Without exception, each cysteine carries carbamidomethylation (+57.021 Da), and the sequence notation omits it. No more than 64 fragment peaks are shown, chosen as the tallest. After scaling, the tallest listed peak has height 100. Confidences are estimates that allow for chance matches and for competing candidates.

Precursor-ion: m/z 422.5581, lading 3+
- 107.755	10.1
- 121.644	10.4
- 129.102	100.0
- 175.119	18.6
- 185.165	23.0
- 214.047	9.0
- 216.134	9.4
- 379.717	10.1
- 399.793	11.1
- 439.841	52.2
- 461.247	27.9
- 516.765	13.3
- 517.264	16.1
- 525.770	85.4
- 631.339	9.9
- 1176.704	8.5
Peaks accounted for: 175.119 y1 | 379.717 y6^2 | 461.247 y7^2 | 525.770 y8^2 | 216.134 b2 | 516.765 y8-H2O^2 | 517.264 y8-H2O^2 M+1
Top candidate: SKEYAEINRR (strong, 90%)
Monoisotopic mass: 1264.6524 Da; Error: +0.1 ppm; Cleavages seen: 4 of 9; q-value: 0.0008; From protein: Uncharacterized protein (ASPBRDRAFT_193969, A0A1L9UUE7); Residues: 1068-1077; Protein's organism: Aspergillus brasiliensis; Order taken from the database: S1-K2, A5-R9

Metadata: The specimen is from Aspergillus brasiliensis CBS 101740. Conditions of this sample: strain: CBS 101740; material: conidia; treatment: untreated control; dose: 0 J/cm2. Proteolytic enzyme: trypsin. The mass spectrometer was Q Exactive HF.